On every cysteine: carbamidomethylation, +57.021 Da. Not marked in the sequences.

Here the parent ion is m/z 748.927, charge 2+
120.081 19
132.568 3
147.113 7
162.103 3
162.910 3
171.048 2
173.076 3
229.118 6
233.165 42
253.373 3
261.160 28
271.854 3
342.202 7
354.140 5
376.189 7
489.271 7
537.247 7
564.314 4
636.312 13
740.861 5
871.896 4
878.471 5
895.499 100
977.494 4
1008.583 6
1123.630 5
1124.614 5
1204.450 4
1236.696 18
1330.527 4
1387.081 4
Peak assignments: 147.11 [y1]; 895.50 [y8]; 1008.58 [y9]; 1236.70 [y11]; 261.16 [b2]; 489.27 [b4]; 878.47 [y8-NH3]; 233.17 [a2]; 229.12 [int. LD]; 342.20 [int. LLD]; 636.31 [int. PTSNHV]; 120.08 [imm(F)]
Candidates:
1. FLLDLPTSNHVLK	strong
PTMs: none | Backbone bonds with an ion: 4 of 12 | Protein match: NTF2-related export protein (LOC113498689, A0A7E5W2T7) | Residues: 60-72

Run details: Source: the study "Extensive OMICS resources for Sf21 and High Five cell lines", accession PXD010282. Organisms in this study: Spodoptera frugiperda and Trichoplusia ni. Conditions of this sample: strain: High Five; material: cells; extract: tryptic peptides, high pH reversed-phase prefractionated; method: MaxQuant Andromeda peak list, HCD FTMS. The digesting enzyme was trypsin. Where isotope peaks gave a fragment's charge, it was converted to its singly charged m/z.